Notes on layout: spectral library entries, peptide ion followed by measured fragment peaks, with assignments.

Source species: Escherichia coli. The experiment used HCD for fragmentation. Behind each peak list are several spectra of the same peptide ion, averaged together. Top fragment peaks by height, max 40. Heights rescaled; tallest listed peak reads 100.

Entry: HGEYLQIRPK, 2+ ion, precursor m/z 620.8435
86.097/21 (immonium L/I)
102.056/6 (immonium E)
110.072/100 (immonium H)
129.066/7
129.102/59 (y1-H2O+)
130.087/18 (y1-NH3+)
147.113/37 (y1+)
175.120/6
195.088/25 (b2+)
201.124/17
240.098/10
258.110/8
260.198/8
270.118/10
306.122/9 (b3-H2O+)
314.172/15
324.132/6 (b3+)
347.228/11
442.767/10
555.248/12
556.802/11
557.305/12
611.832/6 (precursor-H2O++)
612.343/30
642.286/7
754.505/6 (y6+)
755.394/6
756.404/7
867.469/6
884.472/8
895.468/9
917.549/10 (y7+)
982.499/14
983.520/10
1013.580/6
1046.608/9 (y8+)
1067.592/9
1095.578/11
1103.624/25 (y9+)
1112.546/5
P(correct): 98%

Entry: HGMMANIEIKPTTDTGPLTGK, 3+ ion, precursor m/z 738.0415
171.114/6
186.125/5 (y2-H2O+)
195.089/18 (b2+)
204.136/13 (y2+)
223.157/6
237.136/7
242.188/9 (internal IK)
251.152/17
279.136/44
305.184/15 (y3+)
308.120/5 (b3-H2O+)
314.173/5
326.131/7 (b3+)
378.173/6 (b7++)
457.172/6 (b4+)
461.291/13
489.274/22
515.324/8 (y5+)
528.209/8 (b5+)
544.286/13 (y11++)
572.346/8 (y6+)
608.337/10 (y12++)
642.252/25 (b6+)
673.395/16 (y7+)
727.342/6 (a7+)
732.044/5 (precursor-H2O+++)
755.336/22 (b7+)
788.420/5 (y8+)
866.406/5
884.381/53 (b8+)
889.470/11 (y9+)
969.473/8 (a9+)
988.516/6
990.518/10 (y10+)
997.466/39 (b9+)
1038.037/8 (y20++)
1069.558/10 (y11-H2O+)
1087.571/100 (y11+)
1125.564/6 (b10+)
1215.663/12 (y12+)
P(correct): 99%

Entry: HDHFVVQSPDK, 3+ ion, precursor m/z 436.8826
101.071/12 (immonium Q)
110.072/78 (immonium H)
120.081/100 (immonium F)
129.102/45 (y1-H2O+)
130.086/29 (y1-NH3+)
136.076/27
147.113/39 (y1+)
158.092/7
175.119/30
181.582/7
185.092/6 (internal SP)
195.580/7 (b3++)
213.087/12 (internal PD)
219.149/7
225.098/7 (a2+)
235.083/7 (b2-H2O+)
249.160/11
253.093/16 (b2+)
255.116/10
262.140/12 (y2+)
269.114/21 (b4++)
299.171/8
301.187/9
304.650/25
318.648/10 (b5++)
338.182/10
359.192/46 (y3+)
372.141/62 (b3-H2O+)
390.152/36 (b3+)
428.155/11
446.224/29 (y4+)
509.225/13 (a4+)
537.221/33 (b4+)
556.273/7 (y5-H2O+)
557.256/15 (y5-NH3+)
574.283/10 (y5+)
597.336/9
636.289/16 (b5+)
673.351/22 (y6+)
772.417/6 (y7+)
P(correct): 99%

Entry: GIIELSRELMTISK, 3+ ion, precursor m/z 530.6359
110.072/5
116.071/11
120.081/19
127.087/6
129.103/24 (y1-H2O+)
130.087/10 (y1-NH3+)
136.076/7
143.118/93 (a2+)
147.113/17 (y1+)
155.082/17
169.134/6
171.113/22 (b2+)
175.120/9
183.150/6
187.108/9
215.140/17 (internal TI)
216.135/10 (y2-H2O+)
229.156/100
234.146/39 (y2+)
244.131/5
245.131/6 (internal LM)
302.150/10
347.230/6 (y3+)
376.225/6 (b7-H2O++)
383.231/7
448.279/6 (y4+)
532.794/8 (y9++)
579.319/4 (y5+)
589.337/29 (y10++)
644.853/7 (y11-H2O++)
653.858/44 (y11++)
702.388/7
710.400/51 (y12++)
944.522/4
960.490/8
972.518/6
1045.575/5
1055.559/6
1074.571/7
1158.661/6
P(correct): 99%